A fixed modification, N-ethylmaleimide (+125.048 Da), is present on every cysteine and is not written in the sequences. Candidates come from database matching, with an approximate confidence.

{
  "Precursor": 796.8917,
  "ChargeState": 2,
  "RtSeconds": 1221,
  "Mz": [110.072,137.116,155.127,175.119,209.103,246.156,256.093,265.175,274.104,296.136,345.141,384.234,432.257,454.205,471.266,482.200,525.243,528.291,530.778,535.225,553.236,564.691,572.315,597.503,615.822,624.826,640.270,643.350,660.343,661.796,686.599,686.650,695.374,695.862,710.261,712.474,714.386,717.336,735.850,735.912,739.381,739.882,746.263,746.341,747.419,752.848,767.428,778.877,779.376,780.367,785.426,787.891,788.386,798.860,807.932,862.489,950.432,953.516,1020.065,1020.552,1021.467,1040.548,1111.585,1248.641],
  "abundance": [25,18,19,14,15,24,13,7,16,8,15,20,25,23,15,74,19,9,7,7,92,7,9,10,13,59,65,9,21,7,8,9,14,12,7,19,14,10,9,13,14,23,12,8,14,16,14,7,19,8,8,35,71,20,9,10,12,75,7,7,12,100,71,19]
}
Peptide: DSAAHASPAAAATSTQK(+8)
Confidence in the match: 99%
Modifications: a heavy SILAC label on K17
Elemental formula: C58[13C]6H105N19[15N]2O26
Error: +0.4 ppm
Cleavages seen: 14 of 16
Protein match: Identity crisis (idc, Q9VDQ3)
Residues: 3-19
Protein's organism: Drosophila melanogaster
Neutral mass: 1591.769 Da
Order not shown by the fragments: P8-A9, T15-Q16
Marked peaks: imm H = 110.07; y1-H2O = 137.12; y1 = 155.13; int. AH = 209.10; b3-H2O = 256.09; y2-H2O = 265.18; b3 = 274.10; int. HAS = 296.14; b4 = 345.14; y3 = 384.23; a5 = 454.21; y4 = 471.27; b5 = 482.20; a6 = 525.24; b6-H2O = 535.23; b6 = 553.24; y5 = 572.32; y13-H2O^2 = 615.82; y13^2 = 624.83; b7 = 640.27; y6 = 643.35; y14^2 = 660.34; y15^2 = 695.86; y7 = 714.39; y16^2 = 739.38; y16^2+i = 739.88; y8 = 785.43; parent-H2O^2 = 787.89; parent-NH3^2 = 788.39; b11 = 950.43; y10 = 953.52; b12 = 1021.47; y11 = 1040.55; y12 = 1111.59; y13 = 1248.64

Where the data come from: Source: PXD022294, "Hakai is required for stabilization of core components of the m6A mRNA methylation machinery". The sample under study is from Drosophila melanogaster. Experimental condition: strain: S2R+; material: cells; silac mix: Hakai knockdown (heavy) vs lacZ control knockdown (light), forward. Proteolysis was carried out with trypsin. The fragmentation method was HCD, and the measurements were made on Q Exactive Plus.